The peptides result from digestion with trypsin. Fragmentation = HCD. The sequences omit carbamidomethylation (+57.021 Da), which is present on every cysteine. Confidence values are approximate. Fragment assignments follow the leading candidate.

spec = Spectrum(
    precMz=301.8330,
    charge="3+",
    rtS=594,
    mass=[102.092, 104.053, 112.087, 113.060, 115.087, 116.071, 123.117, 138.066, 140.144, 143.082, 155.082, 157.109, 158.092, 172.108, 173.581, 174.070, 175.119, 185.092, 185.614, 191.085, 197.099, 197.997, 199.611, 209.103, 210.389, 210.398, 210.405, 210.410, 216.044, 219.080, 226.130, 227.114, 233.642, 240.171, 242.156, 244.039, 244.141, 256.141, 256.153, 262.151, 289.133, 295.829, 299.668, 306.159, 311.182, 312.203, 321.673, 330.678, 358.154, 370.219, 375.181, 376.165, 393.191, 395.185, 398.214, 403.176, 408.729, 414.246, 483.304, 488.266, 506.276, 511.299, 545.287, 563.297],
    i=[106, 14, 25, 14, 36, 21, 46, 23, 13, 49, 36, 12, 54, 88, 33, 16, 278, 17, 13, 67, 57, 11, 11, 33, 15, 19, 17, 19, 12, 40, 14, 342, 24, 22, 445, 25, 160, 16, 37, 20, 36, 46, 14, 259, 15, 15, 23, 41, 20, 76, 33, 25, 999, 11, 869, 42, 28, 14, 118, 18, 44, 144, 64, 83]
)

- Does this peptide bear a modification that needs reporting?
  No, nothing to report.

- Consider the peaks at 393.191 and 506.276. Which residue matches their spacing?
  The residue mass of leucine or isoleucine (L/I) is 113.084, which matches the gap of 113.085.

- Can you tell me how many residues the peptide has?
  It has 8 residues.

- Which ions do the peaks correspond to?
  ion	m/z
immonium M	104.053
immonium R-NH3	112.087
int PG	155.082
y1-H2O	157.109
y1-NH3	158.092
y1	175.119
int SM-CO	191.085
y3++	197.099
b4++	199.611
int SM	219.080
b2-H2O	226.130
b2-NH3	227.114
b2	244.141
b5++	256.153
y2-NH3	289.133
parent-H2O+++	295.829
b6++	299.668
y2	306.159
int RPG	311.182
y6-H2O++	321.673
y6++	330.678
a4	370.219
y3-H2O	375.181
y3-NH3	376.165
y3	393.191
b4	398.214
y7++	408.729
a5	483.304
y4-H2O	488.266
y4	506.276
b5	511.299
y5-H2O	545.287
y5	563.297

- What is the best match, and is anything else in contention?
  * SRPGLSMR 99%

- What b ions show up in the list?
  b2, b4, b5 and b6.

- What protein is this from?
  Centrosomal protein of 95 kDa (CEP95, Q96GE4), residues 433 to 440.